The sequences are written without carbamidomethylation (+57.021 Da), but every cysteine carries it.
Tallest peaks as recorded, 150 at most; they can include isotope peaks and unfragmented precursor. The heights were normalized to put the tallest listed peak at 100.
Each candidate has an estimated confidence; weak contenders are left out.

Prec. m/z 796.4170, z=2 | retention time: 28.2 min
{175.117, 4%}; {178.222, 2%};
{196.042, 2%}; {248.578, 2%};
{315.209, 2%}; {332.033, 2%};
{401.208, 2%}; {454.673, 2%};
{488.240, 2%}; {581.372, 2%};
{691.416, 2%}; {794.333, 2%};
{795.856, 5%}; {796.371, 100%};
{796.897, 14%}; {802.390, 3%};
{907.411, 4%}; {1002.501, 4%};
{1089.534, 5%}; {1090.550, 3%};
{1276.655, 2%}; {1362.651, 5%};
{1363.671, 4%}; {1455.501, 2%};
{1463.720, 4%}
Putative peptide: KTSSVSSISQVSPER (very likely)
Chemical formula: C65H114N20O26; Monoisotopic mass: 1590.8213 Da; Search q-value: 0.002; From protein: Phosphatidylinositol 4-kinase alpha (PI4KA, P42356); Protein's organism: Homo sapiens; Measured neutral mass: 1590.819 Da
Peak identities: 175.117 y1 | 401.208 y3 | 488.240 y4 | 802.390 y7 | 1002.501 y9 | 1089.534 y10 | 1362.651 y13 | 1463.720 y14

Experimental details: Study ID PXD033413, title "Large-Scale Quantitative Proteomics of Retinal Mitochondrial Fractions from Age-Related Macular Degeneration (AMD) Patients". Species sampled: Homo sapiens. Conditions of this sample: material: retinal pigment epithelium, organelle-enriched fraction; clinical group: early AMD (Minnesota Grading System stage 2). The protease used was trypsin. The mass spectrometer was Orbitrap Fusion Lumos.